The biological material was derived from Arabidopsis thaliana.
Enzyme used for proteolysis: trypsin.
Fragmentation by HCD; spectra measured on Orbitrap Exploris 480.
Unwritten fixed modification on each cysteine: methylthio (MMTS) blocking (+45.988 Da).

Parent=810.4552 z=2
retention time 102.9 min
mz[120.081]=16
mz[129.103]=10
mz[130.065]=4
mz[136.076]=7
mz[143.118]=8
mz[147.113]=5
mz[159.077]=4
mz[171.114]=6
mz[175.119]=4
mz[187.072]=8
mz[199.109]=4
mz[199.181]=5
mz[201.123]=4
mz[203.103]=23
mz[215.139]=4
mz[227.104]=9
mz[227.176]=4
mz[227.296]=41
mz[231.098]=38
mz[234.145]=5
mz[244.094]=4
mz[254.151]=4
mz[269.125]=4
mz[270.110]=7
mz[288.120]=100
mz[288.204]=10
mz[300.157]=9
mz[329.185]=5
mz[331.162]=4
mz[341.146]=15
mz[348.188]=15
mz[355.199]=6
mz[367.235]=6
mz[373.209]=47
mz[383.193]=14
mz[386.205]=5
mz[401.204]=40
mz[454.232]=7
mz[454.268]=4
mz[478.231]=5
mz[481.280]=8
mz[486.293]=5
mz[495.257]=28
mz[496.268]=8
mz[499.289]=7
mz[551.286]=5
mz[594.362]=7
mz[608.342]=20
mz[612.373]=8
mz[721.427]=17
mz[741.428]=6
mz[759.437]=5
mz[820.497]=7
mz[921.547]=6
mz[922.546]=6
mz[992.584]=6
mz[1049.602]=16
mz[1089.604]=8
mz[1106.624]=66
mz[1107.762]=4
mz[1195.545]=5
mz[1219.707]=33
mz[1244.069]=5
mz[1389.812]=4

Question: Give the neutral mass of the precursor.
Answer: 1618.896 Da, from (m/z − 1.00728) × 2.

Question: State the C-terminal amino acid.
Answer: Lysine, K.

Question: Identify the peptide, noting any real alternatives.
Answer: TEGLIGGATVLLFNSK (prob. 99%)

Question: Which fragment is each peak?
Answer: 288.120 [b3], 1106.624 [y11], 373.209 [a4], 401.204 [b4], 231.098 [b2], 1219.707 [y12], 495.257 [y4], 203.103 [a2], 608.342 [y5], 721.427 [y6], 1049.602 [y10], 120.081 [F immonium], 348.188 [y3], 383.193 [b4-H2O], 129.103 [y1-H2O], 300.157 [internal-EGL], 187.072 [internal-EG], 143.118 [internal-GL-CO], 1089.604 [y11-NH3], 270.110 [b3-H2O], 820.497 [y7], 922.546 [y8 13C], 992.584 [y9], 171.114 [internal-GL], 921.547 [y8], 329.185 [internal-GATV], 199.181 [internal-LI-CO], 147.113 [y1], 478.231 [y4-NH3], 234.145 [y2], 201.123 [internal-TV], 159.077 [internal-EG-CO], 1389.812 [y14], 227.176 [internal-LI], 331.162 [y3-NH3]

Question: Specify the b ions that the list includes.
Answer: b2, b3 and b4.

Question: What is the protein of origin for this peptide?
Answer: Phosphatidylinositol 3-kinase VPS34 (VPS34, P42339), residues 111 to 126; number of other genes with the same peptide: 3.